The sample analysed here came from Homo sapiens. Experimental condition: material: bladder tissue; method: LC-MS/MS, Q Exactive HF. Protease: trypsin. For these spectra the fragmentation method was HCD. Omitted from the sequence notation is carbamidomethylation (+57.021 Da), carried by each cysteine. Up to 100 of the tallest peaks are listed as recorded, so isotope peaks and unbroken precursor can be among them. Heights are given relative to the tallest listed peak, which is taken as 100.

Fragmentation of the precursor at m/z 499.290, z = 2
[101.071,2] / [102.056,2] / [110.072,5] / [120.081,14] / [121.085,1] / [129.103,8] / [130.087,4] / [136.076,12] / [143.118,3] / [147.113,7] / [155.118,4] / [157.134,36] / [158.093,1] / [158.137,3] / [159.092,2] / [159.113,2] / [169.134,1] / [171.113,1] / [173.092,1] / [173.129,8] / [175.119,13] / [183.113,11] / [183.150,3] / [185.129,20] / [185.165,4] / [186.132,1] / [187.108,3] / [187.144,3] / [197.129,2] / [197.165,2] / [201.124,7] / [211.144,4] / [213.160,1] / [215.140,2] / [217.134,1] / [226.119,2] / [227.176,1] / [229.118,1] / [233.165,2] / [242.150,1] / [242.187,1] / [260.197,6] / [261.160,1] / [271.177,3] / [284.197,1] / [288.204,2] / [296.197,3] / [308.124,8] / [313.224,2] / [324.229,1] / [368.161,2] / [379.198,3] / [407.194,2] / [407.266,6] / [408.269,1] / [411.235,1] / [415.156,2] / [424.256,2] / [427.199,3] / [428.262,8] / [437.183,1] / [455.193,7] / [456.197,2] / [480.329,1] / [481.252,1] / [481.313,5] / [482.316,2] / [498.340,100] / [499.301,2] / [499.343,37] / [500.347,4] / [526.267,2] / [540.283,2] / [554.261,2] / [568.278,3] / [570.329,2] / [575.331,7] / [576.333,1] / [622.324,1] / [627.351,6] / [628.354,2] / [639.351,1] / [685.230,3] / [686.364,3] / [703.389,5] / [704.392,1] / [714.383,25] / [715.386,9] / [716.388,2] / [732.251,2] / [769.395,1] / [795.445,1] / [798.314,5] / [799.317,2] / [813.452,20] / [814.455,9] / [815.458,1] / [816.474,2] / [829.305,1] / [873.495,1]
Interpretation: ALVSGYFLK, almost certain, 99%
Calculated monoisotopic mass: 996.5644 Da
Explained intensity: 43%
Cleavages seen: 7 of 8
Source protein: ATP-dependent RNA helicase homolog DQX1 (DQX1, Q8TE96)
Protein positions: 594-602
Organism: Homo sapiens
Fragment matches:
y1: 147.11
y2: 260.20
y3: 407.27
y4: 570.33
y5: 627.35
y6: 714.38
y7: 813.45
b2: 185.13
b3: 284.20
y1-H2O: 129.10
y1-NH3: 130.09
y2-H2O: 242.19
y7-H2O: 795.45
a2: 157.13
internal VS-CO: 159.11
internal LV-CO: 185.17
internal VS: 187.11
internal LV: 213.16
internal FL-CO: 233.17
internal FL: 261.16
internal SGY: 308.12
internal GYF: 368.16
internal VSGY: 407.19
internal SGYF: 455.19
immonium F: 120.08
immonium Y: 136.08
immonium F isotope: 121.09
a2 isotope: 158.14
b2 isotope: 186.13
y3 isotope: 408.27
internal SGYF isotope: 456.20
y5 isotope: 628.35
y6 isotope: 715.39
y6 2nd isotope: 716.39
y7 isotope: 814.46
y7 2nd isotope: 815.46